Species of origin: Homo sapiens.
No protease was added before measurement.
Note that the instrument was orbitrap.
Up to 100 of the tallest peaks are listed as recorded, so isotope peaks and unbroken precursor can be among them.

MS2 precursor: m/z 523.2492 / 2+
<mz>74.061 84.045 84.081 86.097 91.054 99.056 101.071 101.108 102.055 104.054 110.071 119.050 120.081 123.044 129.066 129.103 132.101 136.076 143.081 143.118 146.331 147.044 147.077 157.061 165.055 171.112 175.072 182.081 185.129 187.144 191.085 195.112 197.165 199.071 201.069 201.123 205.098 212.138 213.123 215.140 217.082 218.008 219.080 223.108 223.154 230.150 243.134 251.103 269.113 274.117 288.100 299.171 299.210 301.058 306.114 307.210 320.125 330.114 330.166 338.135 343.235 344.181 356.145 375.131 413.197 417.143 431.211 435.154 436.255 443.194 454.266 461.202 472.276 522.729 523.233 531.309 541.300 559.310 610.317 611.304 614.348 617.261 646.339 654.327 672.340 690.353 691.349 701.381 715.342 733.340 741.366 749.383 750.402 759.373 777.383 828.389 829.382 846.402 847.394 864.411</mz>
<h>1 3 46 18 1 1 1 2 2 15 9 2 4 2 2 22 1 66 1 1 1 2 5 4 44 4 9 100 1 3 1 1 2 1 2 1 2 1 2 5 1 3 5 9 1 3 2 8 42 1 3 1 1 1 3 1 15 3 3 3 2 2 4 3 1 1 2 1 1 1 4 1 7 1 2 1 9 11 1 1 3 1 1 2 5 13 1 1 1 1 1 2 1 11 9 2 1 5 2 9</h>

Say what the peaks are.
182.081 → y1
269.113 → y2
356.145 → y3
230.150 → b2
343.235 → b3
472.276 → b4
559.310 → b5
690.353 → b6
777.383 → b7
864.411 → b8
251.103 → y2-H2O
338.135 → y3-H2O
212.138 → b2-H2O
213.123 → b2-NH3
454.266 → b4-H2O
541.300 → b5-H2O
672.340 → b6-H2O
759.373 → b7-H2O
846.402 → b8-H2O
847.394 → b8-NH3
101.108 → a1
749.383 → a7
147.077 → internal SS-CO
157.061 → internal SS-H2O
175.072 → internal SS
187.144 → internal TL-CO
191.085 → internal SM-CO
199.071 → internal ES-H2O
201.069 → internal SM-H2O
215.140 → internal TL
217.082 → internal ES
219.080 → internal SM
243.134 → internal LE
288.100 → internal SMS-H2O
306.114 → internal SMS
330.166 → internal LES
344.181 → internal TLE
431.211 → internal TLES
435.154 → internal ESMS
74.061 → immonium T
84.045 → immonium E-H2O
84.081 → immonium K-NH3
86.097 → immonium L/I
102.055 → immonium E
104.054 → immonium M
136.076 → immonium Y

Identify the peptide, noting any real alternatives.
KTLESMSSY, 0.99

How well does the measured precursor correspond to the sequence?
The expected m/z is 523.2472, making the error +3.9 ppm.

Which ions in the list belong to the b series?
b2, b3, b4, b5, b6, b7 and b8.